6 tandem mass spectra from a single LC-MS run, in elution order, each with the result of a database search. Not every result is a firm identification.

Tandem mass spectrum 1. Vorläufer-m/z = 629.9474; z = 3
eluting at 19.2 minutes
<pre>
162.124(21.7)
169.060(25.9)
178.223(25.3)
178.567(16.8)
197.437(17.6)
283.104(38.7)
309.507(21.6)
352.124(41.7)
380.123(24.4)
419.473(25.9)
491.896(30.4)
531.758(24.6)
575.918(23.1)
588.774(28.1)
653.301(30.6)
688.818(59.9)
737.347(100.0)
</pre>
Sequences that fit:
* EGNNPAEN(+0.98)GDAKTDQAQK | 0.40
* EGNNPAENGDAKTDQAQ(+0.98)K | 0.10
* EGNNPAENGDAKTDQ(+0.98)AQK | 0.10
* none of these | 0.40
Positional isomers that this scan does not fully resolve.
Measured neutral mass: 1886.820 Da
Peak identities, taking the likeliest candidate:
- y14++, 737.347
- y13++, 688.818
- b3-H2O, 283.104
- y12++, 653.301
- y11++, 588.774
- b2-H2O, 169.060

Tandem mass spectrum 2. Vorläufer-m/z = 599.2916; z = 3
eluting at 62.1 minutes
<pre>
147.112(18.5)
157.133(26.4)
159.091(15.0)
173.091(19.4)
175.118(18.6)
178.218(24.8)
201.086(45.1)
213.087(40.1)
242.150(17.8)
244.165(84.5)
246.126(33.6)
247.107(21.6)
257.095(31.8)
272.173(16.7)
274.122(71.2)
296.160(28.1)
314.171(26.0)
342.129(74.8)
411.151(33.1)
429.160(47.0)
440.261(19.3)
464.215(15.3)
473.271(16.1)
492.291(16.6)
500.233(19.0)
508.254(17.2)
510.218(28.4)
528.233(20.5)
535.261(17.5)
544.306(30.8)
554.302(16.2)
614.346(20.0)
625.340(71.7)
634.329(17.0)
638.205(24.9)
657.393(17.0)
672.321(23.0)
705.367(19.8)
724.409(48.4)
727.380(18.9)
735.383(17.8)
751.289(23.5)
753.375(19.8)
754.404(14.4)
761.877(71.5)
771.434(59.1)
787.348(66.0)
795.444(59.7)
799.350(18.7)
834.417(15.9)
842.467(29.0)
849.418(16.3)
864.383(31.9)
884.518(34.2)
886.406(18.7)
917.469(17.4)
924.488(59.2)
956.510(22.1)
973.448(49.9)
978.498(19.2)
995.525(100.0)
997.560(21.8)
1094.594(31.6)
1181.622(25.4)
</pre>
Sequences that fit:
* IC(+57.02)PDESVAEAVANH(+57.02)VK | 0.70
* none of these | 0.30
Measured neutral mass: 1794.853 Da
Peak identities:
- y9, 995.525
- PDE internal, 342.129
- y5, 625.340
- y14++, 761.877
- b2, 274.122
- y7, 795.444
- y8, 924.488
- y6, 724.409
- PDES internal, 429.160
- a2, 246.126
- y10, 1094.594
- y11, 1181.622
- PDESV internal, 528.233
- y3, 440.261
- y9-NH3, 978.498
- y1, 147.112
- AVA internal, 242.150
- y14+++, 508.254
- y4, 554.302

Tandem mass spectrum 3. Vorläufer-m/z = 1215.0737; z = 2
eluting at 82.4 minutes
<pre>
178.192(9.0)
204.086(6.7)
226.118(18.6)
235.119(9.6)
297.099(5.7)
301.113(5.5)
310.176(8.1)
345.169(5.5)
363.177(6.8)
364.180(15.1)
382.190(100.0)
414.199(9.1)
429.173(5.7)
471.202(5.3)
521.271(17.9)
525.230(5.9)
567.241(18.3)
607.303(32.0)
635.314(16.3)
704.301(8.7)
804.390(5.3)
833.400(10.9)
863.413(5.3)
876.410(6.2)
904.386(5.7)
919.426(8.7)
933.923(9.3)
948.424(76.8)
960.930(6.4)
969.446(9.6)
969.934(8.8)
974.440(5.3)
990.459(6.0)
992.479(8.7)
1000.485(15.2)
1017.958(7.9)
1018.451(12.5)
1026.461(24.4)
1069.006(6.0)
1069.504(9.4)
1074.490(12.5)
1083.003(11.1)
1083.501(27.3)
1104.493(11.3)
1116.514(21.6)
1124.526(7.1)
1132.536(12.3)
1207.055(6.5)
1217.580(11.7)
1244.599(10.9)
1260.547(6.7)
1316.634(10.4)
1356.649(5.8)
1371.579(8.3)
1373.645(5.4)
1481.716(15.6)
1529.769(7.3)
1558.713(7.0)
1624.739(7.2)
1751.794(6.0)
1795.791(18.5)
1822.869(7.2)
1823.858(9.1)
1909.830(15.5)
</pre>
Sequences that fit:
* LMHPQPEDPAKESYQDANLVF | 0.99
Error: -1.7 ppm | Explained intensity: 64% | Cleavages seen: 14 of 20 | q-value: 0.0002 | Species: Homo sapiens | Measured neutral mass: 2428.133 Da
Peak identities:
- b3, 382.190
- b8, 948.424
- b5, 607.303
- b19++ isotope, 1083.501
- b18++, 1026.461
- b10, 1116.514
- PQ internal, 226.118
- PQPED internal, 567.241
- y13, 1481.716
- b3-H2O, 364.180
- b19-NH3++, 1074.490
- b20++, 1132.536
- b19++, 1083.003
- b11, 1244.599
- b7, 833.400
- b17++, 969.446
- HP internal, 235.119
- b16++, 933.923
- DANL internal, 414.199
- y16 isotope, 1823.858
- b18-NH3++, 1017.958
- y16, 1822.869
- HPQ internal, 363.177
- b17-NH3++, 960.930
- b15++, 876.410
- b15, 1751.794
- b12-NH3, 1356.649
- QDAN internal, 429.173
- DAN internal, 301.113
- b12, 1373.645
- y15++, 863.413

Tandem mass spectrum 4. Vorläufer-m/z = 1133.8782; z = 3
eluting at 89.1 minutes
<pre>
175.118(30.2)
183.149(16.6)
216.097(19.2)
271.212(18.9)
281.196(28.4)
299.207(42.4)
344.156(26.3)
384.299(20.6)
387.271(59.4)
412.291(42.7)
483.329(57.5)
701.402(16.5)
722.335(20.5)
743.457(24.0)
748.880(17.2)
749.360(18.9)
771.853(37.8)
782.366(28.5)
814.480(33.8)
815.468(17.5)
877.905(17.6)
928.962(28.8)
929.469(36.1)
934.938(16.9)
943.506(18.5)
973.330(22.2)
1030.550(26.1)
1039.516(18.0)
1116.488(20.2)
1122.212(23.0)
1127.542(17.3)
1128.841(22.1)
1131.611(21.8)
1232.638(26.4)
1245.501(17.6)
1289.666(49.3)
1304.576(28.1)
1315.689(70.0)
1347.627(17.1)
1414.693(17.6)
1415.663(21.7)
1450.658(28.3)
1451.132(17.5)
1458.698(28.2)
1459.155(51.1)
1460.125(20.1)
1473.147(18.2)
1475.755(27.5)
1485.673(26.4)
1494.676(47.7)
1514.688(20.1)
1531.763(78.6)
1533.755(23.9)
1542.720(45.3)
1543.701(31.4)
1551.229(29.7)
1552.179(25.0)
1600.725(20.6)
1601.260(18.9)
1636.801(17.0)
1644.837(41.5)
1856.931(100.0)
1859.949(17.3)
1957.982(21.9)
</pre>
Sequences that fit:
* KAVLASMDNENMHTPDIGGQGTTSEAIQDVIR with an M+1 precursor | 0.60
* KAVLASMDNEN(+0.98)MHTPDIGGQGTTSEAIQDVIR | 0.15
* KAVLASMDN(+0.98)ENMHTPDIGGQGTTSEAIQDVIR | 0.10
* none of these | 0.15
Species: Homo sapiens | Measured neutral mass: 3398.613 Da (M+1 peak)
Peak identities, taking the likeliest candidate:
- y18, 1856.931
- y15, 1531.763
- y3, 387.271
- b5, 483.329
- y12, 1289.666
- b14, 1542.720
- b4, 412.291
- b3, 299.207
- y16, 1644.837
- b14++, 771.853
- y18++ isotope, 929.469
- y7, 814.480
- y1, 175.118
- y18++, 928.962
- b3-H2O, 281.196
- b12, 1304.576
- y11, 1232.638
- y28-NH3++, 1485.673
- GQGT internal, 344.156
- y9, 1030.550
- y19, 1957.982
- y10, 1131.611
- a4, 384.299
- a3, 271.212
- y8, 943.506
- y20-NH3++, 1039.516
- b16++, 877.905
- parent-H2O+++, 1127.542
- b7, 701.402

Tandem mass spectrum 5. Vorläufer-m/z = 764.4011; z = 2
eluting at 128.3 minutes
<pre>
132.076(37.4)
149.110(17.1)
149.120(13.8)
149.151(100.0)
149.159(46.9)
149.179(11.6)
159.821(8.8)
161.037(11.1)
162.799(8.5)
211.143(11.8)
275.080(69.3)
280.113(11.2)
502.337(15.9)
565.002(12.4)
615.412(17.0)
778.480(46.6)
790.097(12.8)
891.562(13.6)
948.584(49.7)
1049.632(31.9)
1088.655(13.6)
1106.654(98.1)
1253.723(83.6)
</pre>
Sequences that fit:
* NC(+57.02)FGTGLYLTLVR(+14.02) | 0.85
* none of these | 0.15
Error: -2.5 ppm | Explained intensity: 57% | Cleavages seen: 8 of 12 | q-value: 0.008 | Species: Homo sapiens | Measured neutral mass: 1526.788 Da
Peak identities:
- y10, 1106.654
- y11, 1253.723
- b2, 275.080
- y8, 948.584
- y6, 778.480
- y9, 1049.632
- y5, 615.412
- y4, 502.337
- y7, 891.562

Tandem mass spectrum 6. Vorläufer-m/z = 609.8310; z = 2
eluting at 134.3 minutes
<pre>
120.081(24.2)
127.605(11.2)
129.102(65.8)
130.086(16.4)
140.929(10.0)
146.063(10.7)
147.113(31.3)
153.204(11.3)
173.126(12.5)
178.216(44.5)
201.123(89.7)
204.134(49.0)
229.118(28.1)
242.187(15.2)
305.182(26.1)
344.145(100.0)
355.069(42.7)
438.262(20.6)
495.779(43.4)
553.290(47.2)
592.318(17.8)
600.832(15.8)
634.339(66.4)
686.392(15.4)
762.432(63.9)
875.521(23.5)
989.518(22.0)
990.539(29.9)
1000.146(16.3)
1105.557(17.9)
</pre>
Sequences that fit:
* LDDLKSELTGK | 0.99
Error: -2.4 ppm | Explained intensity: 74% | Cleavages seen: 8 of 10 | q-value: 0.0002 | Species: Homo sapiens | Measured neutral mass: 1217.647 Da
Peak identities:
- b3, 344.145
- a2, 201.123
- y6, 634.339
- y1-H2O, 129.102
- y7, 762.432
- y2, 204.134
- y10++, 553.290
- y9++, 495.779
- y1, 147.113
- y9, 990.539
- b2, 229.118
- y3, 305.182
- y8, 875.521
- y8++, 438.262
- y1-NH3, 130.086
- parent-H2O++, 600.832
- LK internal, 242.187

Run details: In terms of species, the sample is from Homo sapiens. Conditions of this sample: material: retinal pigment epithelium, organelle-enriched fraction; clinical group: early AMD (Minnesota Grading System stage 2). Protein digestion was performed with trypsin. Spectra from Orbitrap Fusion Lumos.